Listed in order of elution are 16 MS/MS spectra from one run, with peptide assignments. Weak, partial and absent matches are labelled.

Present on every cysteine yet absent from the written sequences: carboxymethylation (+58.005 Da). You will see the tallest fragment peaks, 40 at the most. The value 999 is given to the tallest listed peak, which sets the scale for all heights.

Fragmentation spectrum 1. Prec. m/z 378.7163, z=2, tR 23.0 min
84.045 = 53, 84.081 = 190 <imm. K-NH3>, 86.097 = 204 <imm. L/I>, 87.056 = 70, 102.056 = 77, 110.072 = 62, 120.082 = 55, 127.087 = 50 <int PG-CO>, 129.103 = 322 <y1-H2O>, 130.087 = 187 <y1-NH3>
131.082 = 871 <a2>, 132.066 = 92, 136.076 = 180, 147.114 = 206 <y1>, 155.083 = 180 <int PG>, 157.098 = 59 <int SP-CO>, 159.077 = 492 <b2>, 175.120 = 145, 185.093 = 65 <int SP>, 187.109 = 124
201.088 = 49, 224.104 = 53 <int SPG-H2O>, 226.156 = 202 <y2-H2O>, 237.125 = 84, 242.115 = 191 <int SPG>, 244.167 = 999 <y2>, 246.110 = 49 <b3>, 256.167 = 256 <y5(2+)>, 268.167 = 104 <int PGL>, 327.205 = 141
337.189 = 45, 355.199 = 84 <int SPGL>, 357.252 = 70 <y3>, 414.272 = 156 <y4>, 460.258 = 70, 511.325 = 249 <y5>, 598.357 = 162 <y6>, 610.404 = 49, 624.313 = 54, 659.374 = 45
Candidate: SASPGLPK
Posterior probability: 99%
Alternatives: none in contention
PTMs: none

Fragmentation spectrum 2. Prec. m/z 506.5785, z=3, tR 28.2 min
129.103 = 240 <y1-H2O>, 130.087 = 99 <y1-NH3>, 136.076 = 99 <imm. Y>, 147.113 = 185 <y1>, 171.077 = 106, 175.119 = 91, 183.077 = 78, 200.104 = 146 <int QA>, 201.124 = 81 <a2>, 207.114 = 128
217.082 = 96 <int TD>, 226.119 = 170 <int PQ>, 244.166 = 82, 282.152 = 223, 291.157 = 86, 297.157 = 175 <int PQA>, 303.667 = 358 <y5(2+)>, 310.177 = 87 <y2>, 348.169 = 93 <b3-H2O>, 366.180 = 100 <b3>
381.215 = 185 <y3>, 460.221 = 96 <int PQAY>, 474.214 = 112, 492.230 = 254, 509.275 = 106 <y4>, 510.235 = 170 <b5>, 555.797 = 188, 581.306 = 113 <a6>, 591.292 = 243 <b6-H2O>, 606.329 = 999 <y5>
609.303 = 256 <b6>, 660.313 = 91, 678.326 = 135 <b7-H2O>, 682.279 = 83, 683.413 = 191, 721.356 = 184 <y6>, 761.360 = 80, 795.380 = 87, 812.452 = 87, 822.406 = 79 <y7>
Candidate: EVHSGVSTDPQAYK
Posterior probability: 99%
Alternatives: none in contention
PTMs: none

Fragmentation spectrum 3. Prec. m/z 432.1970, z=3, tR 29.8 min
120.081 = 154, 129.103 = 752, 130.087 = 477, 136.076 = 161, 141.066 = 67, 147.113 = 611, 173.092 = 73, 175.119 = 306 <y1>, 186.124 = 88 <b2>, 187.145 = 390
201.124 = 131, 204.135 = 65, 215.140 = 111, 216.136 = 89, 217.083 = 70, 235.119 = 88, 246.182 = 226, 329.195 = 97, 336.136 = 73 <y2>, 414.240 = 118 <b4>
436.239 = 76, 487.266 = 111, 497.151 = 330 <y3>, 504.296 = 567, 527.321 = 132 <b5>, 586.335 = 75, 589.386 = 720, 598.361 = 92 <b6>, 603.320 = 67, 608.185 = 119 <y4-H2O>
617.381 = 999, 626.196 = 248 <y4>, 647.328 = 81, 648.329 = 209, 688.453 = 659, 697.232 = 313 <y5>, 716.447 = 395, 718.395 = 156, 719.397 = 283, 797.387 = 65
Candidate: GKVELAAECCR
Posterior probability: 99%
Alternatives: none in contention
PTMs: only the fixed ones

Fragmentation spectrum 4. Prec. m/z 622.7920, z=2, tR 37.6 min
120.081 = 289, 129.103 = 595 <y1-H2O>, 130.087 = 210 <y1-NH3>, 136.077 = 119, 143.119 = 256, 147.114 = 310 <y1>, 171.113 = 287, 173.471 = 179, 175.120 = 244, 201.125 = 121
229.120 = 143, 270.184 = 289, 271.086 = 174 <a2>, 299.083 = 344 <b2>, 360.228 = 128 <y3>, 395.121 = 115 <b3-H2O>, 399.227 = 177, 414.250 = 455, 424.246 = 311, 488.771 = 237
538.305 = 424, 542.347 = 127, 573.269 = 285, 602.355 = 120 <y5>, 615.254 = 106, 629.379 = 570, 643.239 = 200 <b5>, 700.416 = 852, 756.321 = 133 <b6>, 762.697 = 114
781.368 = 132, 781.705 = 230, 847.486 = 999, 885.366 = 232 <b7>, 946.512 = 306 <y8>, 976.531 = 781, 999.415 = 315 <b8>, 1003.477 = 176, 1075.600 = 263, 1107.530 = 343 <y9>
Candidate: HCNMVLENVK
Posterior probability: 99%
Alternatives: none in contention
PTMs: only the fixed ones
Probably co-isolated: GIVEFASKPAAR [z=2] - b2 171.113, y1 175.120, b3 270.184, b4 399.227, y4 414.250, y5 542.347, y6 629.379, y7 700.416, y8 847.486, y9 976.531, y10 1075.600

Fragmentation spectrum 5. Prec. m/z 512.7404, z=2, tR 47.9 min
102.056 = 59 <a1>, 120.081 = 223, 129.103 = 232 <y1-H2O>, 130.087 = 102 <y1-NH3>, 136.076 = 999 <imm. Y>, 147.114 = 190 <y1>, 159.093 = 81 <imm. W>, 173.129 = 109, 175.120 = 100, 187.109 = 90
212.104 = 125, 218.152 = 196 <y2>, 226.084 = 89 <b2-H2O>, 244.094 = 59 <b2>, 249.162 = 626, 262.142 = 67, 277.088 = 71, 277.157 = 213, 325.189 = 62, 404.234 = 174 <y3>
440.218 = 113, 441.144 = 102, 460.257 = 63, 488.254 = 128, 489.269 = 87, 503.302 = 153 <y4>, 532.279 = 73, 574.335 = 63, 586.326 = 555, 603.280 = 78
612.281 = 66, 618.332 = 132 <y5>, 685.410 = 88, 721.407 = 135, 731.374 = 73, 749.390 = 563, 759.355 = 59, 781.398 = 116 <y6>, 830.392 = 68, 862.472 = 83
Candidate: ENYDVWAK
Posterior probability: 99%
Alternatives: none in contention
PTMs: none
Probably co-isolated: YLYPNIDK [z=2] - y2 262.142, b2 277.157, y4 489.269, y5 586.326, y6 749.390, y7 862.472

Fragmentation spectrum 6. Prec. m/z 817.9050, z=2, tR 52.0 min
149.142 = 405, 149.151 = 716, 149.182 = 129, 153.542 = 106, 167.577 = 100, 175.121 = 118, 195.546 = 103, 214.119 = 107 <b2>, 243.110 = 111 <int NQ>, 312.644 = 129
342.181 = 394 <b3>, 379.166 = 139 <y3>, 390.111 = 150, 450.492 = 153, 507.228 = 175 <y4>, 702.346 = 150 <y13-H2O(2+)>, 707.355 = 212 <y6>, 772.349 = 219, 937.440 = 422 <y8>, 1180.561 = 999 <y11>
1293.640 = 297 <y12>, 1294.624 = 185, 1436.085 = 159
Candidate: VNQIGSVTESLQACK
Posterior probability: 60%
Alternatives: VNQIGSVTESIQACK, 30%

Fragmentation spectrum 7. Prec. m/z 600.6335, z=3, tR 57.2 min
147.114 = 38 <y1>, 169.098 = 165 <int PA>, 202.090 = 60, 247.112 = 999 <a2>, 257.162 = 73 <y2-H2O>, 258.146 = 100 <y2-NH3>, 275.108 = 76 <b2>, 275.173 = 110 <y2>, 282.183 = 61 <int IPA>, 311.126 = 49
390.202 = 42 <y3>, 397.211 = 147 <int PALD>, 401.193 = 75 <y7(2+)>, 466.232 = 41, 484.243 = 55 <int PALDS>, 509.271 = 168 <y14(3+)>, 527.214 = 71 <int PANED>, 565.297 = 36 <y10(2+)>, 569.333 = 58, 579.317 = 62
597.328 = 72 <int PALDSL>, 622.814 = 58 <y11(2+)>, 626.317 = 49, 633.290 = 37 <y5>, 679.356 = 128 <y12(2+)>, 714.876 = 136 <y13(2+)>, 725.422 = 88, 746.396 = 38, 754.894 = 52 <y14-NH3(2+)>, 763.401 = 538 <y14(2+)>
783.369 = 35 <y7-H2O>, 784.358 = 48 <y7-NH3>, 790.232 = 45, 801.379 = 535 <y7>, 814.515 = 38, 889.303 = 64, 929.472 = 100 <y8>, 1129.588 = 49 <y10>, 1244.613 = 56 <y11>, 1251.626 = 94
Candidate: CIPALDSLKPANEDQK
Posterior probability: 99%
Alternatives: none in contention
PTMs: only the fixed ones

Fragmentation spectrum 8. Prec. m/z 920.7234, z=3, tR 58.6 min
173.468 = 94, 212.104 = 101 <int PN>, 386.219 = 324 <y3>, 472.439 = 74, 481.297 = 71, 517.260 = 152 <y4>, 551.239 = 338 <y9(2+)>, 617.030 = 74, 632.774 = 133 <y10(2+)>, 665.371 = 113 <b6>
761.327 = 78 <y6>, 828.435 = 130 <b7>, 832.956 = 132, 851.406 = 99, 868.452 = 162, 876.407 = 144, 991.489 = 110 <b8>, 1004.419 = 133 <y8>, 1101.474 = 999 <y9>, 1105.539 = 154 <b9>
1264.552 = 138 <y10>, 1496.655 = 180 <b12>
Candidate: IVHSLDYYNTCEYPNEDEMPNR
Posterior probability: 90%
Alternatives: none in contention
PTMs: only the fixed ones

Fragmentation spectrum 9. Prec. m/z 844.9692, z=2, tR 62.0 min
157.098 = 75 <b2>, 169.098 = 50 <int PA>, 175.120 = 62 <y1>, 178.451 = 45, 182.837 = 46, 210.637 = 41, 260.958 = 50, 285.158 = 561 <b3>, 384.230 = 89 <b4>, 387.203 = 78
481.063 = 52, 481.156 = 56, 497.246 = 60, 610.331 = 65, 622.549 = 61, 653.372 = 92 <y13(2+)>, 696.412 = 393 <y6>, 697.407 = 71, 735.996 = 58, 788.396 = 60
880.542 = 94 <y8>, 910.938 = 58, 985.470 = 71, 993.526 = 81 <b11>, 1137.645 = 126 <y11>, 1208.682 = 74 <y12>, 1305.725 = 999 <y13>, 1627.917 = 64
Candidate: GVQVPAGAEAIPEPVVR
Posterior probability: 99%
Alternatives: none in contention
PTMs: none

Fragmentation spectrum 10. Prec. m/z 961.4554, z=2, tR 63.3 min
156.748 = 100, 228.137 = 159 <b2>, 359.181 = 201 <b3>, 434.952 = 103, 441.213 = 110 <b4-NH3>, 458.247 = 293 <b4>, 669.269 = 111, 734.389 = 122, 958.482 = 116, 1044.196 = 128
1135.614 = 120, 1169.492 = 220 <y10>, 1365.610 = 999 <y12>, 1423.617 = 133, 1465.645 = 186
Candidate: QVMVVPVGPTCDEYAQK
Posterior probability: 90%
Alternatives: none in contention
PTMs: only the fixed ones

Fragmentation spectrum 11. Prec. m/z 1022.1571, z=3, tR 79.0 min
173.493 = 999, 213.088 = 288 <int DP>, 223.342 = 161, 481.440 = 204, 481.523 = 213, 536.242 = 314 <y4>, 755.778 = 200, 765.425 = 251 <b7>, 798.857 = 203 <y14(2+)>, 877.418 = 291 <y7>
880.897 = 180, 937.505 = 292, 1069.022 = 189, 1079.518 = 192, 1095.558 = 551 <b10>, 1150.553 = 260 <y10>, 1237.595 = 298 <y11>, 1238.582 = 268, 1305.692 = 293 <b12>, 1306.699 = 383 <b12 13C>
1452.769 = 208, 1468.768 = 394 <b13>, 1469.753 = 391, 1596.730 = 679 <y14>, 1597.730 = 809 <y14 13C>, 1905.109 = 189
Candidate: THTLQLANTDPLYPDFSTTANNICIDK
Posterior probability: 90%
Alternatives: none in contention
PTMs: only the fixed ones

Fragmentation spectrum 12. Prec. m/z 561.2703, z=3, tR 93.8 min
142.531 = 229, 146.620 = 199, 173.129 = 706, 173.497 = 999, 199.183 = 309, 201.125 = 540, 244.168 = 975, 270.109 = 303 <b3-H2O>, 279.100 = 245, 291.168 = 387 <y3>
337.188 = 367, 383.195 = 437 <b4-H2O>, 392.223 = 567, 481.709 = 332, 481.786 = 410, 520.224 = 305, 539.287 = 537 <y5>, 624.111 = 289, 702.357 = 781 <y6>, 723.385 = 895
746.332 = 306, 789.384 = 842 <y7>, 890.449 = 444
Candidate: EASIYDLTSYFTGSK
Posterior probability: 90%
Alternatives: none in contention
PTMs: none

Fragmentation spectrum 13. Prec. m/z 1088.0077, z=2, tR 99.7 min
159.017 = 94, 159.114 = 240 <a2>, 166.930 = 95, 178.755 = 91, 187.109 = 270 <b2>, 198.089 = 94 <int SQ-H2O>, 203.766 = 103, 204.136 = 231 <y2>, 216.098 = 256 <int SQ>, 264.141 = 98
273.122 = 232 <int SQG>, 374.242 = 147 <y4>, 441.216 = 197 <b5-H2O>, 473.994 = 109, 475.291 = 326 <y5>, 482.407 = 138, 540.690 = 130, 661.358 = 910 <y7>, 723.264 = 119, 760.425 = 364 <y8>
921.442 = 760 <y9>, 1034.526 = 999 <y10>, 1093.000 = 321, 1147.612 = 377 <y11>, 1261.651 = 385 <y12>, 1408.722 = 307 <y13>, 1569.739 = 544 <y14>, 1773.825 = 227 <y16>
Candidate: SVSQGFCFNILCVGETGLGK
Posterior probability: 99%
Alternatives: none in contention
PTMs: only the fixed ones

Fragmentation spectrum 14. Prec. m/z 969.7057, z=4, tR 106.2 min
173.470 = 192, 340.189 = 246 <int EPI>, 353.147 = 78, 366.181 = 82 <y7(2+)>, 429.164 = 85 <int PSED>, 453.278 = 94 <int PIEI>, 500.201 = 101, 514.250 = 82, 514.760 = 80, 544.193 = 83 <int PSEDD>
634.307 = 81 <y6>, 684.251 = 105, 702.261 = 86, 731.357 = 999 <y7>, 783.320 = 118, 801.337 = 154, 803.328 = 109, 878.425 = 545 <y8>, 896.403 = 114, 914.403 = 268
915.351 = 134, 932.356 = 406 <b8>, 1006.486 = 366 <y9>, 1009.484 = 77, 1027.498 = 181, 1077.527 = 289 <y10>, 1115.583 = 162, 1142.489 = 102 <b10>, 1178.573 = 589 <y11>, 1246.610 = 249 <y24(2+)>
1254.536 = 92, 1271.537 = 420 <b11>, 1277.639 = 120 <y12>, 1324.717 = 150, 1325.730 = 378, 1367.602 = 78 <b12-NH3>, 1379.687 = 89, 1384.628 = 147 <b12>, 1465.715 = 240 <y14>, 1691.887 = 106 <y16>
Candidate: VTEDENDEPIEIPSEDDGTVLLSTVTAQFPGACGLR
Posterior probability: 90%
Alternatives: none in contention
PTMs: only the fixed ones

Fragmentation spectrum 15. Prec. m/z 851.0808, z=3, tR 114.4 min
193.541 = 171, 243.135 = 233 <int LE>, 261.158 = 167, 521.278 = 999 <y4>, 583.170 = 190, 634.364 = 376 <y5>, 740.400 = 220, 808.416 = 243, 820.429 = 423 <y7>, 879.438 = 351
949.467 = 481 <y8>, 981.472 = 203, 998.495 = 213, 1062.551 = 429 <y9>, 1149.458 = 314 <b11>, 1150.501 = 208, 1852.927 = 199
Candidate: SACSLESNLEGLAGVLEADLPNYK
Posterior probability: 90%
Alternatives: none in contention
PTMs: only the fixed ones

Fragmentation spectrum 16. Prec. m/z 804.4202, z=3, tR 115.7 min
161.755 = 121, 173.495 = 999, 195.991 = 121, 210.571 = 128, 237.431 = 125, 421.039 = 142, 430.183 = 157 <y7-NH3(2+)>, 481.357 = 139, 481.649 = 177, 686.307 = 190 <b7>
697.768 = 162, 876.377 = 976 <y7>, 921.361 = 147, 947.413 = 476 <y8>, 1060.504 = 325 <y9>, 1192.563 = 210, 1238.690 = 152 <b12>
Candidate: ADTNLGNILLNVLIAPNMPCTR
Posterior probability: 60%
Alternatives: none in contention

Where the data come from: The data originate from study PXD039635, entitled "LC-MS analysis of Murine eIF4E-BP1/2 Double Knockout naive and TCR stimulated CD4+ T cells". Biological source: Mus musculus. Digestion protease: trypsin. Which instrument? Orbitrap Fusion.